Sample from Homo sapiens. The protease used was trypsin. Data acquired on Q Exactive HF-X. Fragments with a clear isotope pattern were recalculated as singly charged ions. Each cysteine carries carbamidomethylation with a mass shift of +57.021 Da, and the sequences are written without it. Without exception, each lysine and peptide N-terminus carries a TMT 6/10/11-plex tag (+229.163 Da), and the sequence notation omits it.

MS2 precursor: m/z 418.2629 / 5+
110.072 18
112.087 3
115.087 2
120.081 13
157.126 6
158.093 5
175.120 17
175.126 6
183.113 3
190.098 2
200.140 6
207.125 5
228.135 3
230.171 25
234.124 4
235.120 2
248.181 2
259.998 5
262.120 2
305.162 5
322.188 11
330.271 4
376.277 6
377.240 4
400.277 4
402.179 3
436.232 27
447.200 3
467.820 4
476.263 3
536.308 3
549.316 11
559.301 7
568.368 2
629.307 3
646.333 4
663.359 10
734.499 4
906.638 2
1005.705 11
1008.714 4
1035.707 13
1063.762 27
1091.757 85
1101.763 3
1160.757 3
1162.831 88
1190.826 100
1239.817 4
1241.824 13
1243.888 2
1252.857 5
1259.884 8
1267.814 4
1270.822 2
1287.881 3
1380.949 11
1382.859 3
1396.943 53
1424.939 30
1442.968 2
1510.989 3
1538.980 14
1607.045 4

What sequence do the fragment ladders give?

Precursor (5+) at m/z 418.2629: neutral mass 2086.278 Da.

Reading from the C-terminal end, the y series starts at water plus a proton (19.018):
y1 175.120: +156.102 = R
y2 322.188: +147.068 = F
y3 436.232: +114.044 = N
y4 549.316: +113.084 = L/I
y5 663.359: +114.043 = N
What remains between the final y ion and the whole peptide (MH+)? 1423.93 = a stretch that the mass alone does not identify

Here is the b series, read from the N-terminus and starting from a proton (1.007):
b1 377.240: +376.233 = F with the terminal +229.16
b2 734.499: +357.259 = K(+229.16)
b3 1091.757: +357.258 = K(+229.16)
b4 1190.826: +99.069 = V
b5 1287.881: +97.055 = P
b6 1424.939: +137.058 = H
b7 1538.980: +114.041 = N

Sequence matched: FKKVPHNINFR (theoretical mass 2086.277 Da). Note that the steps do not separate L from I.

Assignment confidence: 99%
Peak labels: 110.072: immonium H, 112.087: immonium R-NH3, 120.081: immonium F, 158.093: y1-NH3, 175.120: y1, 200.140: internal-NI-CO, 207.125: internal-PH-CO, 228.135: internal-NI, 230.171: whole tag, 234.124: internal-NF-CO, 235.120: internal-PH, 262.120: internal-NF, 305.162: y2-NH3, 322.188: y2, 377.240: b1, 436.232: y3, 549.316: y4, 646.333: y5-NH3, 663.359: y5, 734.499: b2, 1063.762: a3, 1091.757: b3, 1162.831: a4, 1190.826: b4, 1259.884: a5, 1287.881: b5, 1396.943: a6, 1424.939: b6, 1510.989: a7, 1538.980: b7